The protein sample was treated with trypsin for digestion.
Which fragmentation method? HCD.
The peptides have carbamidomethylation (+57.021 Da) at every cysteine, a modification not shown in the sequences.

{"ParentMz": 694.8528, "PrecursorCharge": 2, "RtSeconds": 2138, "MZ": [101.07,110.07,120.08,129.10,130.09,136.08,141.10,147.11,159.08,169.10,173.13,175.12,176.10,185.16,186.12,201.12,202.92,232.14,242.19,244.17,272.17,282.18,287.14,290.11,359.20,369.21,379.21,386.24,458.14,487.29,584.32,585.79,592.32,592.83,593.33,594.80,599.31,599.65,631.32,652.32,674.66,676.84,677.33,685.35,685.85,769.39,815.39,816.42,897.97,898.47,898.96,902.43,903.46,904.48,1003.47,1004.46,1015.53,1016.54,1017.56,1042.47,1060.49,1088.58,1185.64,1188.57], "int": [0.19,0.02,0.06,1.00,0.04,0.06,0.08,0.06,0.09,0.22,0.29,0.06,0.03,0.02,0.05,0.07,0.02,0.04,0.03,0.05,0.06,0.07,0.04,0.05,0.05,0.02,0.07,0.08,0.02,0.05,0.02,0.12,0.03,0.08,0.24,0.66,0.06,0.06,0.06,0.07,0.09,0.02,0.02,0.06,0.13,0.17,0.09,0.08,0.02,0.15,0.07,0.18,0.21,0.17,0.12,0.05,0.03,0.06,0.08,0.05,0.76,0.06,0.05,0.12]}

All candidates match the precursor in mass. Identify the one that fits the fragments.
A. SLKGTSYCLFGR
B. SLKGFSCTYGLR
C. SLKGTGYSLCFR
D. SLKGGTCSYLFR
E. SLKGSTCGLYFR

Option A, SLKGTSYCLFGR. b and y ions that find a matching peak: 13 for A, 7 for B, 9 for C, 7 for D and 8 for E.

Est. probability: 99%
Assigned peaks:
ion	m/z
immonium F	120.08
immonium Y	136.08
internal GT	159.08
a2	173.13
y1	175.12
internal KG	186.12
b2	201.12
y2	232.14
internal LK	242.19
b4-NH3	369.21
y3	379.21
b4	386.24
b5	487.29
y10-H2O 2+	585.79
y10 2+	594.80
y5	652.32
p-H2O 2+	685.85
y6	815.39
y7	902.43
y8	1003.47
y9-H2O	1042.47
y9	1060.49
y10	1188.57